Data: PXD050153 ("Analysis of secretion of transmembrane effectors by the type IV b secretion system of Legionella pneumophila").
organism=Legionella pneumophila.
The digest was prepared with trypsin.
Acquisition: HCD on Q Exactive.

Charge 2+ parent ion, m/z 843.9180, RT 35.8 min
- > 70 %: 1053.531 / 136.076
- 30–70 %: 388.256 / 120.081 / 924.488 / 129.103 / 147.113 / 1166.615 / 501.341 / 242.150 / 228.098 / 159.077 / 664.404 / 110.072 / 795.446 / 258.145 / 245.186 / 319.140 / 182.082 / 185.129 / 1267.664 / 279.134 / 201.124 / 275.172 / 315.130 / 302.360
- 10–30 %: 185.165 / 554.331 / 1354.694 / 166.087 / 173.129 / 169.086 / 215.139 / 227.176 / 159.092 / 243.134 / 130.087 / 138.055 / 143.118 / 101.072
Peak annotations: 101.072 = Q immonium | 129.103 = y1-H2O | 130.087 = y1-NH3 | 136.076 = Y immonium | 147.113 = y1 | 159.077 = b2 | 215.139 = int. TL | 227.176 = int. LL | 228.098 = b3-H2O | 242.150 = int. LQ | 243.134 = int. LE | 258.145 = y2-NH3 | 275.172 = y2 | 315.130 = b4-H2O | 388.256 = y3 | 501.341 = y4 | 664.404 = y5 | 795.446 = y6 | 924.488 = y7 | 1053.531 = y8 | 1166.615 = y9 | 1267.664 = y10 | 1354.694 = y11
Suggested sequence: ASSSSTLEEMYLLQK [near certain, 99%]
Mods: none | Intensity explained: 65% | Backbone bonds with an ion: 12 of 14 | Precursor neutral mass: 1685.821 Da | Termini: one end was not made by the enzyme | Order not shown by the fragments: A1-S2